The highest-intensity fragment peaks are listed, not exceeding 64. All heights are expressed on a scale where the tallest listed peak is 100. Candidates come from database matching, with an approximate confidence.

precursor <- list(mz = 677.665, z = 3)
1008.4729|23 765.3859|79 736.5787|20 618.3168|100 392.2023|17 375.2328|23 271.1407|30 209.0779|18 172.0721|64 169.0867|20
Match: GNVINPDDVVDQFGADSLR
Probability: 90%
Modifications: none
Elemental formula: C86H135N25O32
Calculated mass: 2029.9705 Da
Bond coverage: 6 of 18
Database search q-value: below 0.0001
From protein: leucine--tRNA ligase (CHLRE_13g578451v5, A0A2K3D070)
Organism: Chlamydomonas reinhardtii
Observed mass: 2029.973 Da
Marked peaks: 172.0721: b2; 271.1407: b3; 375.2328: y3; 618.3168: y6; 765.3859: y7; 1008.4729: y9

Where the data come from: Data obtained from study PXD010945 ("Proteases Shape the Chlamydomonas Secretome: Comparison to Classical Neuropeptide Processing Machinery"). The biological material was derived from Chlamydomonas reinhardtii. Sample conditions: material: soluble secretome of mating gametes; extract: SDS-PAGE gel slice, tryptic digest. Cleavage enzyme: trypsin. Measurements were performed with Orbitrap Fusion as the instrument.